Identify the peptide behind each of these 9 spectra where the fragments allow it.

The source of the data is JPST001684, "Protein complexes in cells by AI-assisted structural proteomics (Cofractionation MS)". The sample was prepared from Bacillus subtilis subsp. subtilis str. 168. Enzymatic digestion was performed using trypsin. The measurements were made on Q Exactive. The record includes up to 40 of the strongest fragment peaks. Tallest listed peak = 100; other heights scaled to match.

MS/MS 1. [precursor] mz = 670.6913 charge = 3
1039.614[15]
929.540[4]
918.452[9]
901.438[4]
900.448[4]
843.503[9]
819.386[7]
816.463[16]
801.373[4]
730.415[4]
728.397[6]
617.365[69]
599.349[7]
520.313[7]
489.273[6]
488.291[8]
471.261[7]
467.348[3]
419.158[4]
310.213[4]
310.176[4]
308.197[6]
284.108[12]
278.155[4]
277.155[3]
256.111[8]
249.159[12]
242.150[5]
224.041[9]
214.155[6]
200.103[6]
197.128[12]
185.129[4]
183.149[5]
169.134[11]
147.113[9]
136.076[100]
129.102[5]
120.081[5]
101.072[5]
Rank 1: QIIEN(deam)GYVYIAQPPLYK (good, 95%)
Identified fragments: 136.076 [immonium Y], 617.365 [y5], 816.463 [y7], 249.159 [internal YI-CO], 147.113 [y1], 918.452 [b8], 520.313 [y4], 471.261 [internal PPLY], 819.386 [b7], 200.103 [internal AQ], 728.397 [y6-NH3], 308.197 [internal PPL], 214.155 [a2], 242.150 [b2], 101.072 [a1], 129.102 [y1-H2O], 929.540 [y8], 801.373 [b7-H2O], 185.129 [internal IA], 900.448 [b8-H2O], 310.176 [y2], 277.155 [internal YI]

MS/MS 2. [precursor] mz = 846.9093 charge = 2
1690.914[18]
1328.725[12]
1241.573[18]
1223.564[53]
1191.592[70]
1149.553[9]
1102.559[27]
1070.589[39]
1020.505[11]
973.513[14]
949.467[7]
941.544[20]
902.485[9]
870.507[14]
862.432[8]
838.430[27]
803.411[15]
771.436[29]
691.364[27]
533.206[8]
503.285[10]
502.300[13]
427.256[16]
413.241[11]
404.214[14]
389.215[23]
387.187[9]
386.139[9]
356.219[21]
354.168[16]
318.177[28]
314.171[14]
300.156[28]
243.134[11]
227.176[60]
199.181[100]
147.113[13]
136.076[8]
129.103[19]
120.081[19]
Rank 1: ALDMLEASPVQ(deam)GFDAK (fair, 80%); alternatively other (speculative, 20%)
Identified fragments: 300.156 [b3], 129.103 [y1-H2O], 120.081 [immonium F], 147.113 [y1], 1020.505 [y10], 1149.553 [y11], 862.432 [y8], 949.467 [y9]

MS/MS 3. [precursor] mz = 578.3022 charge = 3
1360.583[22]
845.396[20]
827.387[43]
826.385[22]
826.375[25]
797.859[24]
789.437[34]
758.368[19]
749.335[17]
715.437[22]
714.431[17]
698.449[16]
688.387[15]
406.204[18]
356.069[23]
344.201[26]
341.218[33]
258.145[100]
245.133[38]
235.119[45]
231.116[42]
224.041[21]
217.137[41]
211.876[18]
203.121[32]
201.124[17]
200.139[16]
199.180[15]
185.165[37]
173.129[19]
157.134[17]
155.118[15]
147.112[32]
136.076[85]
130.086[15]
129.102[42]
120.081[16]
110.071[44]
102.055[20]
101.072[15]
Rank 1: TREELESVTVE(me)DALK (speculative, 25%); alternatively TREELESVTVED(me)ALK (speculative, 10%); alternatively other (fair, 65%)
The site of the modification is ambiguous.
Identified fragments, taking the likeliest candidate: 827.387 [b7-H2O], 129.102 [y1-H2O], 789.437 [y7], 147.112 [y1], 102.055 [immonium E], 845.396 [b7], 758.368 [b6], 688.387 [y6], 130.086 [y1-NH3]

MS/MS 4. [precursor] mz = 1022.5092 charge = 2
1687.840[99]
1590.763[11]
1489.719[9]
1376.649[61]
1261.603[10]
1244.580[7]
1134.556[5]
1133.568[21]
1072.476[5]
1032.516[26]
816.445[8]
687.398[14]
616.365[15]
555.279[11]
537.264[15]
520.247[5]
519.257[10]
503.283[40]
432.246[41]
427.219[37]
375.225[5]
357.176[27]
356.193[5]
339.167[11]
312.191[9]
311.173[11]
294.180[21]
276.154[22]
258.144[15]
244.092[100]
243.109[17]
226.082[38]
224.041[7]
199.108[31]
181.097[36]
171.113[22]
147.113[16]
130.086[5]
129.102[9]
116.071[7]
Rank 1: Q(deam)NLPTIDQTSEEALAGVEK (fair, 65%); alternatively QN(deam)LPTIDQTSEEALAGVEK (speculative, 35%)
The site of the modification is ambiguous.
Identified fragments, taking the likeliest candidate: 244.092 [b2], 1687.840 [y16], 1376.649 [y13], 432.246 [y4], 503.283 [y5], 226.082 [b2-H2O], 427.219 [internal PTID], 181.097 [internal PT-H2O], 199.108 [internal PT], 357.176 [b3], 1032.516 [y10], 276.154 [y2], 171.113 [internal PT-CO], 1133.568 [y11], 294.180 [internal LPT-H2O], 147.113 [y1], 616.365 [y6], 258.144 [y2-H2O], 537.264 [b5-H2O], 687.398 [y7], 339.167 [b3-H2O], 555.279 [b5], 1590.763 [y15], 1261.603 [y12], 129.102 [y1-H2O], 1489.719 [y14], 312.191 [internal LPT], 816.445 [y8], 1244.580 [y12-NH3], 130.086 [y1-NH3], 375.225 [y3]

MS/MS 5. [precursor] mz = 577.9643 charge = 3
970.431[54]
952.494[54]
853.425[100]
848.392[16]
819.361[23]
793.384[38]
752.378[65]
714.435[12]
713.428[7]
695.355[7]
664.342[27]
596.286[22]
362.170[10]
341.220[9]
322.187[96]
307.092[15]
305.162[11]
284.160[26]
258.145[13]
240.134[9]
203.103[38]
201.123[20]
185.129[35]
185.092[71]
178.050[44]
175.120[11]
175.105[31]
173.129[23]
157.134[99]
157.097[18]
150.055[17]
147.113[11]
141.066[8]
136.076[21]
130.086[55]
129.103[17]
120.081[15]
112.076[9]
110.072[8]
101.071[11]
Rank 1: not identified

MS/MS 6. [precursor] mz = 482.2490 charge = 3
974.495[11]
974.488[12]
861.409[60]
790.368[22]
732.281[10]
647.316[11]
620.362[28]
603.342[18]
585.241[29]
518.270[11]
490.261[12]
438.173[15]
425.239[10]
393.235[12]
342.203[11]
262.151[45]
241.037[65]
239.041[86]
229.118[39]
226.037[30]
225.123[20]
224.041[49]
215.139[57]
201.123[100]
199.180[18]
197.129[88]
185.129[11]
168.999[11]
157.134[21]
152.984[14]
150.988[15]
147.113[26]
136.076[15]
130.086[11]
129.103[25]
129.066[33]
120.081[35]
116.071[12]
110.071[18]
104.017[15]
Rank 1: EIDILAE(me)EHYAK (good, 85%); alternatively other (speculative, 15%)
Identified fragments: 201.123 [y2-NH3], 861.409 [y7], 215.139 [a2], 147.113 [y1], 129.103 [y1-H2O], 790.368 [y6], 225.123 [b2-H2O], 110.071 [immonium H], 136.076 [immonium Y], 518.270 [y4], 647.316 [y5], 130.086 [y1-NH3], 974.495 [y8], 342.203 [internal IDI]

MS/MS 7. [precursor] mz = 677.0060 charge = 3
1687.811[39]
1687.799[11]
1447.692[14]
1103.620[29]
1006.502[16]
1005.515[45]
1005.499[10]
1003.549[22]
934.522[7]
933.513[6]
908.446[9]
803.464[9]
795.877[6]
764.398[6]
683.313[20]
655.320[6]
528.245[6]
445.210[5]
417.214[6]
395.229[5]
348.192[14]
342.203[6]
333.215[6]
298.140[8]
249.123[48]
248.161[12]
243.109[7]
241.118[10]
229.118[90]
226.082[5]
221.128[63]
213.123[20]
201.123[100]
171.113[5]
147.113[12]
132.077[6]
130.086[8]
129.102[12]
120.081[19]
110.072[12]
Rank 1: DLLPE(me)GFTHPGSPNGTFTK (good, 90%)
Identified fragments: 201.123 [a2], 229.118 [b2], 221.128 [internal FT-CO], 249.123 [internal FT], 1687.811 [y16], 213.123 [internal PE(me)-CO], 683.313 [internal PE(me)GFTH], 120.081 [immonium F], 1006.502 [b9-H2O], 1447.692 [y14], 129.102 [y1-H2O], 147.113 [y1], 110.072 [immonium H], 248.161 [y2], 1005.499 [y10], 241.118 [internal PE(me)], 908.446 [y9], 298.140 [internal PE(me)G], 130.086 [y1-NH3], 764.398 [y7], 417.214 [y8-H2O²⁺], 795.877 [y15²⁺], 342.203 [b3], 445.210 [internal PE(me)GF], 395.229 [y3]

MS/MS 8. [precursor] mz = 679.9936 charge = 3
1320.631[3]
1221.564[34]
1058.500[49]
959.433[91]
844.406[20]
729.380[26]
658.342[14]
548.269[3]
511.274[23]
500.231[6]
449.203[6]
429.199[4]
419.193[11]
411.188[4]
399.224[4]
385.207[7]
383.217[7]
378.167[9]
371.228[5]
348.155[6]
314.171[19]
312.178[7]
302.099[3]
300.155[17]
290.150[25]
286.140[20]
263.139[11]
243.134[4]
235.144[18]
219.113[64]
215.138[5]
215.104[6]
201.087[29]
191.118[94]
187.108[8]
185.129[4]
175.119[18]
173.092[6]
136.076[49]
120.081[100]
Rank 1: AFAELADVYVN(deam)DAFGAAHR (firm, 99%)
Identified fragments: 120.081 [immonium F], 191.118 [a2], 959.433 [y9], 219.113 [b2], 1058.500 [y10], 136.076 [immonium Y], 1221.564 [y11], 201.087 [internal AE], 729.380 [y7], 290.150 [b3], 511.274 [y5], 844.406 [y8], 286.140 [internal ADV], 314.171 [internal AEL], 235.144 [internal VY-CO], 175.119 [y1], 300.155 [internal LAD], 658.342 [y6], 419.193 [b4], 263.139 [internal VY], 378.167 [internal DVY], 187.108 [internal DV-CO], 312.178 [y2], 385.207 [internal AELA], 383.217 [y3], 215.104 [internal DV], 348.155 [internal FAE], 449.203 [internal ADVY], 173.092 [internal AE-CO], 215.138 [internal EL-CO], 185.129 [internal LA], 243.134 [internal EL], 399.224 [internal LADV], 429.199 [internal ELAD], 1320.631 [y12], 302.099 [internal N(deam)DA]

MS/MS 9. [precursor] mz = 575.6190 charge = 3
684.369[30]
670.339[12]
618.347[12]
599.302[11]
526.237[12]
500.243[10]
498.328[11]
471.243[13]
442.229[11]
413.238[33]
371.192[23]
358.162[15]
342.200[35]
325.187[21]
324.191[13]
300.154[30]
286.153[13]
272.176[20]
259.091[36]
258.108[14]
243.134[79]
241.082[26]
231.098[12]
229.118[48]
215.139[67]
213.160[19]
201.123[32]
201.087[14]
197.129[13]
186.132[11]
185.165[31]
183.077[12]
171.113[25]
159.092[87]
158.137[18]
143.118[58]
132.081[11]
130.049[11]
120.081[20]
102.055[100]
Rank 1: QVIEAENVM(ox)IAYDGR picked at isotope +1 (speculative, 30%); alternatively EAFSEEVAMLVDGVTK (speculative, 10%); alternatively other (tentative, 60%)
More than one peptide fits the precursor and some of the fragments.
Identified fragments, taking the likeliest candidate: 102.055 [immonium E], 324.191 [b3-NH3], 670.339 [b6]